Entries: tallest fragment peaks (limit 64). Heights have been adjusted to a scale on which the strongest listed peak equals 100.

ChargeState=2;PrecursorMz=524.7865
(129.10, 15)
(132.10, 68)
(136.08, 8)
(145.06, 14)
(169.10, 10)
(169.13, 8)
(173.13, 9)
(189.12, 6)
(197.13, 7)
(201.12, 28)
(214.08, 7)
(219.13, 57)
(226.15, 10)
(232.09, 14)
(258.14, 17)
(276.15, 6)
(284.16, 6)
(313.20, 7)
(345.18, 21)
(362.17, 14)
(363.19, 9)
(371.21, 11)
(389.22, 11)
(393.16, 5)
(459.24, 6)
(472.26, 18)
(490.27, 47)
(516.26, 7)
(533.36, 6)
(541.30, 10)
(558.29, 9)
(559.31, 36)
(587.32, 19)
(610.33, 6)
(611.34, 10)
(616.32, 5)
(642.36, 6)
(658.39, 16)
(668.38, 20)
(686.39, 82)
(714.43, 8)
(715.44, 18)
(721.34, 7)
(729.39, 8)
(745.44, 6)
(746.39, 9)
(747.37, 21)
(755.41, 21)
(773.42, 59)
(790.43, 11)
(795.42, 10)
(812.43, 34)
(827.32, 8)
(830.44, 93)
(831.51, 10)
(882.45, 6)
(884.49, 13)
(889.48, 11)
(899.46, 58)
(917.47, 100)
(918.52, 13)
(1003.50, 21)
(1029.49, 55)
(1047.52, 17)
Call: KPYTPVSGSL [99%]
Chemical formula: C48H77N11O15 | Calculated mass: 1047.5601 Da | Error: -1.5 ppm | Share of listed intensity explained: 74% | Bonds covered: 8 of 9 | Protein: Cytochrome b5 reductase 4 (CYB5R4, Q7L1T6) | Position in protein: 324-333 | Order not shown by the fragments: K1-P2
Fragment annotation:
  917.47 b9
  830.44 b8
  686.39 b6
  132.10 y1
  773.42 b7
  899.46 b9-18
  219.13 y2
  490.27 b4
  559.31 y6
  812.43 b8-18
  201.12 y2-18
  755.41 b7-18
  345.18 y4-18
  668.38 b6-18
  587.32 b5
  472.26 b4-18
  258.14 y3-18
  658.39 a6
  145.06 SG internal
  362.17 PYT internal
  232.09 SGS internal
  389.22 b3
  889.48 a9
  371.21 b3-18
  541.30 y6-18
  226.15 b2
  558.29 PYTPV internal
  363.19 y4
  169.13 PV-28 internal
  136.08 Y immonium
  214.08 SGS-18 internal
  197.13 PV internal
  459.24 b9^2+
  276.15 y3
  284.16 PVS internal

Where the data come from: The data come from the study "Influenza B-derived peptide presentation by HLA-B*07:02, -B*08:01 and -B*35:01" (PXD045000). This one is from Homo sapiens. Cryomilled cell lysis, HLA-I immunoaffinity purification with W6/32, acid elution, RP-HPLC fractionation pooled into 9 pools, iRT peptides spiked; DDA LC-MS/MS on Q Exactive Plus. Take into account that no protease digestion was applied to these peptides.